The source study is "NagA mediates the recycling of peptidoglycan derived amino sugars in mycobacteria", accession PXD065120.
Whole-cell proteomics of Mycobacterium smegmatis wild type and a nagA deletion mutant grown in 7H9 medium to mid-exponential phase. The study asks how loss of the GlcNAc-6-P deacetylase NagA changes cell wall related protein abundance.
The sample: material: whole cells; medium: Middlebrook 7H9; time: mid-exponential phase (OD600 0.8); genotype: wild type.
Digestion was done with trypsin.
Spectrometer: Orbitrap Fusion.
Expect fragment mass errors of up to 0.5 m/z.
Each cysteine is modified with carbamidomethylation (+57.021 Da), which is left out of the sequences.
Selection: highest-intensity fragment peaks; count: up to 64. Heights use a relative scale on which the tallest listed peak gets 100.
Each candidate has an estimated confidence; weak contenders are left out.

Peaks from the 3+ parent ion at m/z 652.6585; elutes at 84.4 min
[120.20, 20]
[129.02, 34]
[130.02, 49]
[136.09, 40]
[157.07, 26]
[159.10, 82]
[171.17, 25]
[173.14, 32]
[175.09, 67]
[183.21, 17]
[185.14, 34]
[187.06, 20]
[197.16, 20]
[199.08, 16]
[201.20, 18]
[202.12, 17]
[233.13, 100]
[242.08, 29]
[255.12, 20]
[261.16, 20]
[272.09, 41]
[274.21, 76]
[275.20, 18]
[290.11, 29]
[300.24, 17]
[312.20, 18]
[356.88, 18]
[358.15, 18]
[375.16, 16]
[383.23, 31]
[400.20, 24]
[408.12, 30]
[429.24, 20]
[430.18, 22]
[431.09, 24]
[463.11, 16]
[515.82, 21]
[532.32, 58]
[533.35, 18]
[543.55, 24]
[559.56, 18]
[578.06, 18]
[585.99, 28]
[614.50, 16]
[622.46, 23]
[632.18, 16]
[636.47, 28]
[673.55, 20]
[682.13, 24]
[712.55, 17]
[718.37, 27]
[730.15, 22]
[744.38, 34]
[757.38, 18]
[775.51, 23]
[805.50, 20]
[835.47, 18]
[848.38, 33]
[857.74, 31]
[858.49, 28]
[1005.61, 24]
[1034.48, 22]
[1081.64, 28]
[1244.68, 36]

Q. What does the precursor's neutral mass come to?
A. 1954.954 Da, from (m/z − 1.00728) × 3.

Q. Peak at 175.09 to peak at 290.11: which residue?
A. gap=115.02; residue=aspartate (D); residue mass=115.03

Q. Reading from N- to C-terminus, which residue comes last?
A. Arginine, i.e. R.

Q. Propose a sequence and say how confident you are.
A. GAIAFDHPLSAASWIEDR (confidence 99%)

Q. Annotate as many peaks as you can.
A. 120.20 (imm F), 129.02 (b(2)+), 157.07 (y(1)-H2O+ or b(4)++), 159.10 (imm W), 175.09 (y(1)+), 242.08 (b(3)+), 272.09 (y(2)-H2O+), 290.11 (y(2)+), 356.88 (b(7)++), 532.32 (y(4)+), 533.35 (y(4)+ iso1), 718.37 (y(5)+), 805.50 (y(6)+), 857.74 (y(15)++), 1034.48 (y(9)+), 1244.68 (y(11)+)

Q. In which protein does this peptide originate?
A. acetolactate synthase (MSMEG_4460, A0R0P5), residues 244 to 261.

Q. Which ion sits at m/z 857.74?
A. At m/z 857.74: y(15)++, corresponding to the last 15 residues (AFDHPLSAASWIEDR), charge 2+.